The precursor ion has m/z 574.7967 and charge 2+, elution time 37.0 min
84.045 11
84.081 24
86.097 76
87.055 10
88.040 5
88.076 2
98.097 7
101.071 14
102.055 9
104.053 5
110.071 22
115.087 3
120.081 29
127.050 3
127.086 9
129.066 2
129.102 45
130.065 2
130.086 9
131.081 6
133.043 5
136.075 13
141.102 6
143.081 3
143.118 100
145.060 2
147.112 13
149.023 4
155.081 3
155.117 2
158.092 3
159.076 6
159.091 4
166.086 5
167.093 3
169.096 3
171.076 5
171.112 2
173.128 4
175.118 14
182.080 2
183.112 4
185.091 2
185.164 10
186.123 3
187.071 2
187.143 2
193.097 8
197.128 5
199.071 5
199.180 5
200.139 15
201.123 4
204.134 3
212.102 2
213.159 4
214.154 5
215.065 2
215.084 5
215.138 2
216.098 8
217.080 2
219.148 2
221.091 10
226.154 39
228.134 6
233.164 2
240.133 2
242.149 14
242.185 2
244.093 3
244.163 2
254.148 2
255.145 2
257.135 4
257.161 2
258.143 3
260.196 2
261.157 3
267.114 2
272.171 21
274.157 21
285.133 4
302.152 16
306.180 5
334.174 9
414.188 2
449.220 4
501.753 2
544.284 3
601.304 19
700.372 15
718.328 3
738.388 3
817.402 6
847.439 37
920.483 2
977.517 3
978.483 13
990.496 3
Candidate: [Carbamidomethyl]-IMFVGGPNTR
Probability correct: 85%
Mods: carbamidomethylation on the N-terminus | Formula: C50H81N15O14S | Precursor error: -1.7 ppm | Share of listed intensity explained: 44% | Backbone bonds with an ion: 6 of 9 | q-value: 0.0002 | Observed mass: 1147.579 Da | Order not shown by the fragments: G6-T9
Peak assignments: 86.097 -> Imm-L/I, 87.055 -> Imm-N, 104.053 -> Imm-M, 120.081 -> Imm-F, 127.086 -> int(GP-CO), 143.118 -> a1, 155.081 -> int(GP), 158.092 -> y1-NH3, 171.112 -> b1, 175.118 -> y1, 212.102 -> int(PN), 216.098 -> int(NT), 274.157 -> a2, 302.152 -> b2, 449.220 -> b3, 544.284 -> y5, 601.304 -> y6, 700.372 -> y7, 847.439 -> y8, 978.483 -> y9

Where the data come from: Proteins were proteolysed with trypsin. Fragmentation | HCD.